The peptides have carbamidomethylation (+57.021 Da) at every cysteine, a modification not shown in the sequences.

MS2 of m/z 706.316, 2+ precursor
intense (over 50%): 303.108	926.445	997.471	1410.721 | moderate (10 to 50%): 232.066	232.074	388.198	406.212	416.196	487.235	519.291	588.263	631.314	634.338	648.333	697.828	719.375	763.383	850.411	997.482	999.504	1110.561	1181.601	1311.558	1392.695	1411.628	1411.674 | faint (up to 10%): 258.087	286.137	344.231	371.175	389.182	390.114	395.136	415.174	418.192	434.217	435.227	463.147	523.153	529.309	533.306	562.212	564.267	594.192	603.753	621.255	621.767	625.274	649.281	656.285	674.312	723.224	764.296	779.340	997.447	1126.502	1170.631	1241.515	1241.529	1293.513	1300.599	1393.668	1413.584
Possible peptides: {"VADEM(ox)MAELQMK": "very strong"}
Intensity explained: 23% | Backbone bonds with an ion: 8 of 11 | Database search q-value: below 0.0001 | Organism: Caulobacter vibrioides | Observed mass: 1410.617 Da
Labelled peaks: 286.14 b3; 388.20 y3-H2O; 389.18 y3-NH3; 406.21 y3; 415.17 b4; 519.29 y4; 562.21 b5; 621.26 y10 2+; 631.31 y5-NH3; 648.33 y5; 674.31 p-CH4SO 2+; 719.38 y6; 764.30 b7; 850.41 y7; 997.45 y8; 1126.50 y9; 1241.52 y10

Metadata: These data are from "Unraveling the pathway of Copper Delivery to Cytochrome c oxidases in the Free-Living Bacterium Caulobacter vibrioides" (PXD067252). Organism of origin: Caulobacter vibrioides NA1000. Sample details: strain: NA1000; material: whole cells. Digested with trypsin. Acquired on timsTOF Pro.